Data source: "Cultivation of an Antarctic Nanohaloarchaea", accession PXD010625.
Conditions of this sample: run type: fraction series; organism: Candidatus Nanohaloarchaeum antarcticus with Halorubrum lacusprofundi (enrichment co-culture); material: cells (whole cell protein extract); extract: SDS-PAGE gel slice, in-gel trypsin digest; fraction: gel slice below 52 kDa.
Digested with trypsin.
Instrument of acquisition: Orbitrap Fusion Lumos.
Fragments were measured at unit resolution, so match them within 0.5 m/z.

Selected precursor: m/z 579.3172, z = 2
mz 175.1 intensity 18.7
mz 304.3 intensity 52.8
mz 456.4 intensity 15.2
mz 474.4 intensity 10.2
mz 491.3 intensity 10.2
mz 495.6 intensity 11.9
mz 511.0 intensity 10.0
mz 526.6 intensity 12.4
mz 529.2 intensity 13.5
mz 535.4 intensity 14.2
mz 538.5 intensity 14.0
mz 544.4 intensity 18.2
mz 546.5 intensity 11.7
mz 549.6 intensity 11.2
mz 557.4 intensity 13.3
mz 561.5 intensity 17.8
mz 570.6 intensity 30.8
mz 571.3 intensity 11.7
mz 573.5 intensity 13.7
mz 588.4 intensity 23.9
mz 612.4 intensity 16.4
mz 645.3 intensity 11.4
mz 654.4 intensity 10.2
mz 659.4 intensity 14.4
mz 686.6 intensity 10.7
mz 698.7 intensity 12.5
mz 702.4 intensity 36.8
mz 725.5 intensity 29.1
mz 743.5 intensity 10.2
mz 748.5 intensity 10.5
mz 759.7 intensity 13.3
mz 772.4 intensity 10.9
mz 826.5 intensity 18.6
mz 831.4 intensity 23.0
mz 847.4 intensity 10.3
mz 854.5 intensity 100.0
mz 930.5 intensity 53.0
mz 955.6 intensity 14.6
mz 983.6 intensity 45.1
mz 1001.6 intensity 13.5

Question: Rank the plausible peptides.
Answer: ARVEGVLEER, 99%

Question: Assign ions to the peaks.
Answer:
175.1,y1
304.3,y2
456.4,b4
546.5,y4
570.6,precursor-H2O++
612.4,b6
645.3,y5
702.4,y6
725.5,b7
826.5,a8
831.4,y7
854.5,b8
930.5,y8
955.6,a9
983.6,b9

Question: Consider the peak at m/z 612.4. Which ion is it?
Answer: The signal at m/z 612.4 is annotated b6: the first 6 residues (ARVEGV), charge 1+.